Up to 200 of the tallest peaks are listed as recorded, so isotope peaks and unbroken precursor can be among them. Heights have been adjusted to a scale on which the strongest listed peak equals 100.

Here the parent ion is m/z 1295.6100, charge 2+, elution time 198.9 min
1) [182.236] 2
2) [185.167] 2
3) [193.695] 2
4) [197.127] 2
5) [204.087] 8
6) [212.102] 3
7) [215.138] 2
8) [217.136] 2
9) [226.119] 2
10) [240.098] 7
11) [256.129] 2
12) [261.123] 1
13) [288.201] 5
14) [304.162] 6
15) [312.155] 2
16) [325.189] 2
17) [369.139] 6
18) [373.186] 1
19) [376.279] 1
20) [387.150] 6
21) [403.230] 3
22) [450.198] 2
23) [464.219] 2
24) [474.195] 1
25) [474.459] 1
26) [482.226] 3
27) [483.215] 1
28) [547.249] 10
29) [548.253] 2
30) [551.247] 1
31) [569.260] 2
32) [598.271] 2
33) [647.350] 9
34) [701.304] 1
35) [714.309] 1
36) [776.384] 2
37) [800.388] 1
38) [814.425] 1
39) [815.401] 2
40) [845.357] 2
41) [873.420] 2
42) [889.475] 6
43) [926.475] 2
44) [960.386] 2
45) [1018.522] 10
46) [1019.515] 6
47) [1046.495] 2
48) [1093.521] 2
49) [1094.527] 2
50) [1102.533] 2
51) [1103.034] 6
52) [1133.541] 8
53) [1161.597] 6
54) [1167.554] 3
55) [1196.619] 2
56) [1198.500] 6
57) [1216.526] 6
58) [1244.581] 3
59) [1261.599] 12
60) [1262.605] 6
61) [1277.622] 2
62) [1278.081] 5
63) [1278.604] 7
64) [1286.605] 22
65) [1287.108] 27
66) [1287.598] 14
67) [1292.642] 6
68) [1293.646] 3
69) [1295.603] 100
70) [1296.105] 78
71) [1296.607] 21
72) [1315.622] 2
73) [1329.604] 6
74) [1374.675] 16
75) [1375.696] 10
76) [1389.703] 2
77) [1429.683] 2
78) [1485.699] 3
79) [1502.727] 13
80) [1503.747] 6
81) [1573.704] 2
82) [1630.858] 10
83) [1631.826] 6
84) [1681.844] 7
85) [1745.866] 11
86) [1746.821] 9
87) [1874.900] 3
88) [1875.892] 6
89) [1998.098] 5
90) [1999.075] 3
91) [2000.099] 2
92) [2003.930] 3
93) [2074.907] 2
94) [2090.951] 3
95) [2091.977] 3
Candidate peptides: {"EQELSEEDKQLQDELEMLVER": "99%"}
Modified residues: none
Monoisotopic mass: 2589.2116 Da
Precursor mass error: -2.4 ppm
Explained intensity: 72%
Measured neutral mass: 2589.205 Da
Assignments:
1295.603 → p^2
1296.105 → p^2 iso1
1287.108 → p-18^2 iso1
1286.605 → p-18^2
1296.607 → p^2 iso2
1374.675 → y(11)
1287.598 → p-18^2 iso2
1502.727 → y(12)
1261.599 → y(10)
1745.866 → y(14)
1018.522 → y(8)
1630.858 → y(13)
647.350 → y(5)
1133.541 → y(9)
240.098 → b(2)-18
1875.892 → y(15) iso1
304.162 → y(2)
889.475 → y(7)
1216.526 → b(10)
369.139 → b(3)-18
1262.605 → y(10) iso1
387.150 → b(3)
1329.604 → b(11)
1198.500 → b(10)-18
2090.951 → y(17)
1874.900 → y(15)
403.230 → y(3)
1244.581 → y(10)-17
2003.930 → y(16)
1485.699 → y(12)-17
482.226 → b(4)-18
960.386 → b(8)
776.384 → y(6)
2074.907 → b(17)
873.420 → y(14)^2
1102.533 → y(18)^2
1093.521 → y(18)-18^2
845.357 → b(7)
569.260 → b(5)-18
483.215 → b(4)-17

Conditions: Source organism: Homo sapiens. Conditions of this sample: strain: OVISE; material: cultured cells; genotype: ARID1A mutant with tet-inducible wild-type ARID1A; treatment: doxycycline (ARID1A induction); dose: 1 µg/ml; time: 96 h; medium: RPMI 1640 with 10% fetal calf serum. Peptides were produced with trypsin as the protease. Tandem mass spectra were obtained by HCD.